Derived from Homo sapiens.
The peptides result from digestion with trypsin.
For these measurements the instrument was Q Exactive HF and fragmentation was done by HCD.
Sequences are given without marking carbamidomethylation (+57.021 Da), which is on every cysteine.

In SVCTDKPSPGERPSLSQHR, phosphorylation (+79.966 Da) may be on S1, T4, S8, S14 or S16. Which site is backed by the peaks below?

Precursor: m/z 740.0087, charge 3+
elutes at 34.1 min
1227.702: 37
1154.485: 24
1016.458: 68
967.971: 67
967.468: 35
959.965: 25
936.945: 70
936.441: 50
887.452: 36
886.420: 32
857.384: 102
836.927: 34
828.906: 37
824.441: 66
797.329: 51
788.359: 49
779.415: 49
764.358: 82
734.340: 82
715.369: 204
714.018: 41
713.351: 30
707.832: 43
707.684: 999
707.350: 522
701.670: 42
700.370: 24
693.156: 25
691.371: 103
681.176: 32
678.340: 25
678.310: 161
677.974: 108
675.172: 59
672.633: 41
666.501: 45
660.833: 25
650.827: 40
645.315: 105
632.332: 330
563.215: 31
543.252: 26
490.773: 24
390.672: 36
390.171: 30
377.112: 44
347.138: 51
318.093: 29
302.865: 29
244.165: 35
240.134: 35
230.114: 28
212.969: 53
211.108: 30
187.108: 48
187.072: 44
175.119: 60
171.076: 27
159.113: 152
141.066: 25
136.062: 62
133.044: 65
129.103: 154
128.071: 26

Agreement with b5 at 563.215, y13++ at 764.358 and b7 at 788.359 is found for S8 but not for T4. Supporting ion data: y8++ at 490.773, y11++ at 632.332 and y7 at 824.441. Fit: S8, not S14. When tested against b3 at 347.138, y13++ at 764.358 and y17++ at 1016.458, the placement at S8 holds and the placement at S1 does not. SVCTDKPS[+79.9663]PGERPSLSQHR, with S8 as the site.

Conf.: near certain, 99%
Annotation: imm. C(cam) 133.04, a2 159.11, y1 175.12, internal GE 187.07, b2 187.11, b3 347.14, internal CTD 377.11, y8++ 490.77, b5 563.22, y11++ 632.33, y17+++ 677.97, y17+++ 13C 678.31, p-H3PO4+++ 707.35, p-H3PO4+++ 13C 707.68, y13-H3PO4++ 715.37, y13++ 764.36, y14-H3PO4++ 779.42, b7 788.36, y7 824.44, y15-H3PO4++ 836.93, b8-H3PO4 857.38, y16-H3PO4++ 887.45, y16++ 936.44, y16++ 13C 936.95, y17-H3PO4++ 967.47, y17-H3PO4++ 13C 967.97, y17++ 1016.46